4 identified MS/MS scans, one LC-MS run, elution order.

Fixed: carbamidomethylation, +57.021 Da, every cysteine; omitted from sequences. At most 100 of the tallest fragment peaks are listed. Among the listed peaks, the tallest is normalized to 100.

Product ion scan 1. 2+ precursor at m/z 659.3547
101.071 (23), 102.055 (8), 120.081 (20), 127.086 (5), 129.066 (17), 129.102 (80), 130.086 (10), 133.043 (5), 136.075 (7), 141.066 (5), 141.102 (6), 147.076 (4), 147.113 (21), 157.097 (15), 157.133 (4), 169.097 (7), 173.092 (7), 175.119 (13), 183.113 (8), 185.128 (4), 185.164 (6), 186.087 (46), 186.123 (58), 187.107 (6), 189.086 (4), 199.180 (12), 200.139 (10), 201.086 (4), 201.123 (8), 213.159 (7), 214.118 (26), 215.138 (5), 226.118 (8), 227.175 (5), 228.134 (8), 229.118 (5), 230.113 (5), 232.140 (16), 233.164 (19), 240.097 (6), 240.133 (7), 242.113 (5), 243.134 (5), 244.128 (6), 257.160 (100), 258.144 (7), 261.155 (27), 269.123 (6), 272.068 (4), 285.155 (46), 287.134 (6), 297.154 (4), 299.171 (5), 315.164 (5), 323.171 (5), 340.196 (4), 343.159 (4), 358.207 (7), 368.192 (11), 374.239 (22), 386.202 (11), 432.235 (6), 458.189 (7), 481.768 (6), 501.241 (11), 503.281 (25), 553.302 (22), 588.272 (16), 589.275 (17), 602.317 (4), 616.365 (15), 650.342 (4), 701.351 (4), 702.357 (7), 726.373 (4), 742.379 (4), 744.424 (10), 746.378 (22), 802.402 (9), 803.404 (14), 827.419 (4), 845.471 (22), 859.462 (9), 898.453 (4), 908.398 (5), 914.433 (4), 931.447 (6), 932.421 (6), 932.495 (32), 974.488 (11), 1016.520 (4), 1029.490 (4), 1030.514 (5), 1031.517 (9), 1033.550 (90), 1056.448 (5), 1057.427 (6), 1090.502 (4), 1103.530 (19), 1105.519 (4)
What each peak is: 147.113 is y1 +K, 261.155 is y2 +N, 374.239 is y3 +L, 503.281 is y4 +E, 616.365 is y5 +I, 744.424 is y6 +Q, 845.471 is y7 +T, 932.495 is y8 +S, 1033.550 is y9 +T, 129.066 is b2 +AG, 186.087 is b3 +G, 285.155 is b4 +V, 386.202 is b5 +T, 129.102 is y1-H2O, 130.086 is y1-NH3, 244.128 is y2-NH3, 1016.520 is y9-NH3, 368.192 is b5-H2O, 101.071 is a2, 257.160 is a4, 358.207 is a5, 650.342 is precursor-H2O^2, 214.118 is GGV internal, 240.133 is GVT-H2O internal, 258.144 is GVT internal, 315.164 is GGVT internal, 102.055 is immonium E
Possible identities:
1) AGGVTSTQIELNK, probability 0.99
Modifications: none; Elemental formula: C55H96N16O21; Taxon: Homo sapiens; Measured neutral mass: 1316.695 Da; Order not shown by the fragments: A1-G2

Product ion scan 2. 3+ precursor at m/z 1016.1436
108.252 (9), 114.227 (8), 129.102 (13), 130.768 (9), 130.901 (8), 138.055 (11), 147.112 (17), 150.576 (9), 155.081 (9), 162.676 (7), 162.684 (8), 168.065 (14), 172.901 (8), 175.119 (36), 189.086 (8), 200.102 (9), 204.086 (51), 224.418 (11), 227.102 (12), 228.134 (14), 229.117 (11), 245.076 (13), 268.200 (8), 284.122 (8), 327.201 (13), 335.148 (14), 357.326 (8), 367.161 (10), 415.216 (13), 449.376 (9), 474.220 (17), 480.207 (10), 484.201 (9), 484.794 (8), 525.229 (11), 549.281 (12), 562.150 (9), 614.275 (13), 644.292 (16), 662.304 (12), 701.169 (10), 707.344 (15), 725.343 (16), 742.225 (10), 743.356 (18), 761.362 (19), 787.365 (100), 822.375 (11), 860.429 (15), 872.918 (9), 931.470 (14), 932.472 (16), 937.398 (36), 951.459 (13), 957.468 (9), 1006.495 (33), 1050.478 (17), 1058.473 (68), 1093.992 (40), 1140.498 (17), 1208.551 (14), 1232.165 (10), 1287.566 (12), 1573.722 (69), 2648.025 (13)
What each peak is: 175.119 is y1 +R, 335.148 is y2 +C, 549.281 is y4 +TI, 707.344 is y6 +SA, 822.375 is y7 +D, 937.398 is y8 +D, 1050.478 is y9 +L, 1208.551 is y11 +GT, 1573.722 is y16, 787.365 is y16^2, 1058.473 is y22^2, 1093.992 is y23^2 +A, 189.086 is b2 +ST, 662.304 is b7, 761.362 is b8 +V, 860.429 is b9 +V, 931.470 is b10 +A, 644.292 is b7-H2O, 743.356 is b8-H2O, 155.081 is PG internal, 227.102 is PE internal, 229.117 is EV internal, 284.122 is PEG internal, 932.472 is b10 13C
Possible identities:
1) STSSGLEVVAPEGTSAPGGGPGTLDDSATICR, probability 0.90
Modifications: only the fixed ones; Elemental formula: C124H204N36O51S; Taxon: Homo sapiens; Measured neutral mass: 3045.409 Da; Order not shown by the fragments: S1-T2, S3-E7, P11-A16, P17-P21, G22-T23, S27-A28, T29-I30

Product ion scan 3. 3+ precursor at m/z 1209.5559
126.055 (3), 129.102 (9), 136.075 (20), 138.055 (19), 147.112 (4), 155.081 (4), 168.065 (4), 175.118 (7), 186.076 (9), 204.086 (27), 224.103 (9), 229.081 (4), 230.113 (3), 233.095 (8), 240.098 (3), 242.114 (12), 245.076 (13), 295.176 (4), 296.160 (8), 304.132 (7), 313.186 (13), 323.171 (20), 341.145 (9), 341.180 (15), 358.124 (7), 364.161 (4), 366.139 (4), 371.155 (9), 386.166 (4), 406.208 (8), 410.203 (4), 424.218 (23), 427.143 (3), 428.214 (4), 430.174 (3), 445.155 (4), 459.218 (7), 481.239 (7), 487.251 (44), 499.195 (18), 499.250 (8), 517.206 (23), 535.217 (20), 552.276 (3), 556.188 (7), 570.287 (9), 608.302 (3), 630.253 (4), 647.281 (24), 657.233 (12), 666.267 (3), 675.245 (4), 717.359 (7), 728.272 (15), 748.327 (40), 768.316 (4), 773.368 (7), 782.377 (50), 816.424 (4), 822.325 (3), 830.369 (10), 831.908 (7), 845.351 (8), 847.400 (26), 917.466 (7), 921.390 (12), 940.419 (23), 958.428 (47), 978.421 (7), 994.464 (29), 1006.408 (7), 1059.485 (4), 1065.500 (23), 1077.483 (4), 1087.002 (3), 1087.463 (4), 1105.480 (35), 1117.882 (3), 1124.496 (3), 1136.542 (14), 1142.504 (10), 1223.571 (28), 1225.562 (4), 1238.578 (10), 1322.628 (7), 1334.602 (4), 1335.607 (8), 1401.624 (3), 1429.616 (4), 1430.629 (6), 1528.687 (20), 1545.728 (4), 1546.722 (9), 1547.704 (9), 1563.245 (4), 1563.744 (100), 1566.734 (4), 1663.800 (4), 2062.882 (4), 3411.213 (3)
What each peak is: 147.112 is y1 +K, 487.251 is y4 +PNE, 647.281 is y5 +C, 748.327 is y6 +T, 847.400 is y7 +V, 994.464 is y8 +F, 1065.500 is y9 +A, 1136.542 is y10 +A, 1223.571 is y11 +S, 1322.628 is y12 +V, 1563.744 is y15 +PGS, 782.377 is y15^2, 831.908 is y16^2 +V, 1334.602 is y27^2, 233.095 is b2 +TM, 304.132 is b3 +A, 535.217 is b6 +SGS, 830.369 is b9 +PPT, 958.428 is b10 +Q, 1142.504 is b12 +PS, 2062.882 is b22, 129.102 is y1-H2O, 630.253 is y5-NH3, 1545.728 is y15-H2O, 1546.722 is y15-NH3, 773.368 is y15-H2O^2, 430.174 is b5-H2O, 517.206 is b6-H2O, 940.419 is b10-H2O, 1124.496 is b12-H2O, 155.081 is PG internal, 224.103 is GSP-H2O internal, 230.113 is TQ internal, 242.114 is GSP internal, 296.160 is PPT internal, 341.145 is PNE internal, 341.180 is VPGS internal, 371.155 is PASD internal, 410.203 is QPSP internal, 424.218 is PPTQ internal, 428.214 is PGSVS internal, 499.250 is PGSVSA internal, 608.302 is PPTQPS internal, 136.075 is immonium Y
Possible identities:
1) TMASGSPPTQPSPASDSGSGYVPGSVSAAFVTCPNEK with an M+1 precursor, probability 0.90
Modifications: only the fixed ones; Elemental formula: C153H237N41O57S2; Taxon: Homo sapiens; Measured neutral mass: 3625.646 Da (M+1 peak); Order not shown by the fragments: T1-M2, S4-S6, P7-T9, P11-S12, P13-Y21, P23-S25, P34-E36

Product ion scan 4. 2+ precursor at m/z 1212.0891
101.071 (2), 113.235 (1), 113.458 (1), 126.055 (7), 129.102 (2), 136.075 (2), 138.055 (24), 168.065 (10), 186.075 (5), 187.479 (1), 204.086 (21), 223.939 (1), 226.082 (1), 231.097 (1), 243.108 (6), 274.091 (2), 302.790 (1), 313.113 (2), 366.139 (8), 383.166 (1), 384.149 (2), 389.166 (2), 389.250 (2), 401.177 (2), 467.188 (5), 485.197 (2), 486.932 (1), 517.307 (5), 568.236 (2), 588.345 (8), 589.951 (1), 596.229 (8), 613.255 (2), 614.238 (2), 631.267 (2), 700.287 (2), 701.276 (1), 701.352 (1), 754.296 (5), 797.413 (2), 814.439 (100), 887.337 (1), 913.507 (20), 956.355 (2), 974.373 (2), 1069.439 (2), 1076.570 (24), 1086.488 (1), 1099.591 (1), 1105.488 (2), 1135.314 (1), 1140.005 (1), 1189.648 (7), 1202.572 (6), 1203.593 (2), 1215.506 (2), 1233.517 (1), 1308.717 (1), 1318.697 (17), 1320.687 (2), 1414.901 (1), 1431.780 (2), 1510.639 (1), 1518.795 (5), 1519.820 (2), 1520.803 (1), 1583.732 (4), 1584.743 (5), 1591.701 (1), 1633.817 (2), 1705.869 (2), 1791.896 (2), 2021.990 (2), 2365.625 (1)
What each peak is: 389.250 is y3 +TRL, 517.307 is y4 +Q, 588.345 is y5 +A, 814.439 is y7 +PE, 913.507 is y8 +V, 1076.570 is y9 +Y, 1189.648 is y10 +I, 1318.697 is y11 +E, 1431.780 is y12 +I, 1791.896 is y16, 2021.990 is y18 +TE, 243.108 is b2 +QN, 401.177 is b4 +SA, 631.267 is b6 +TE, 1233.517 is b12, 797.413 is y7-NH3, 226.082 is b2-NH3, 313.113 is b3-NH3, 383.166 is b4-H2O, 384.149 is b4-NH3, 485.197 is b5-NH3, 613.255 is b6-H2O, 614.238 is b6-NH3, 700.287 is b7-H2O, 701.276 is b7-NH3, 887.337 is b9-NH3, 974.373 is b10-NH3, 1215.506 is b12-H2O, 1591.701 is b15-NH3, 101.071 is a1, 1202.572 is precursor-H2O^2, 231.097 is TE internal, 389.166 is SATE internal, 136.075 is immonium Y
Possible identities:
1) QNSATESADSIEIYVPEAQTRL with an M+1 precursor, probability 0.90
Modifications: none; Elemental formula: C102H164N28O40; Taxon: Homo sapiens; Measured neutral mass: 2422.164 Da (M+1 peak); Order not shown by the fragments: Q1-N2, S3-A4, T5-E6, S7-S10, P16-E17, T20-L22

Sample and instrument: Origin (species): Homo sapiens. Recorded for this sample: method: strong cation exchange fractionation; extract: strong cation exchange peptide fraction; fraction: SCX fraction 3. The method of fragmentation was HCD.